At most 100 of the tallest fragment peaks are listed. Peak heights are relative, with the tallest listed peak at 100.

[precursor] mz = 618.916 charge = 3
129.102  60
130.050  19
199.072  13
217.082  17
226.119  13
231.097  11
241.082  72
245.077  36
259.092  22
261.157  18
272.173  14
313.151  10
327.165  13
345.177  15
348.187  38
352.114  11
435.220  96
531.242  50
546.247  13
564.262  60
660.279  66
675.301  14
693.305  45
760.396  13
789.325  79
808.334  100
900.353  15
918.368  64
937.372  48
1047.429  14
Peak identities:
  129.10 y1-H2O
  199.07 internal SE-H2O
  217.08 internal SE
  231.10 internal EE-CO
  241.08 internal EE-H2O
  245.08 internal ED
  259.09 internal EE
  261.16 y2
  327.17 b3-H2O
  345.18 b3
  348.19 y3
  435.22 y4
  531.24 b5
  546.25 y5-H2O
  564.26 y5
  660.28 b6
  675.30 y6-H2O
  693.31 y6
  789.33 b7
  808.33 y7
  900.35 b8-H2O
  918.37 b8
  937.37 y8
Match: KSEDAEEEEDEESSNK (firm, 99%)
Backbone bonds with an ion: 11 of 15
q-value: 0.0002
Species: Saccharomyces cerevisiae
Precursor neutral mass: 1853.726 Da
Stretches of unproven order: K1-E3, D4-A5, N15-K16

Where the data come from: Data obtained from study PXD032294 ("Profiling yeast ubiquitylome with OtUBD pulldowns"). Biological source: Saccharomyces cerevisiae. Conditions of this sample: material: whole cell lysate, affinity pulldown eluate; medium: YPD; time: mid-exponential phase. Enzyme used for proteolysis: trypsin. MS instrument: Q Exactive.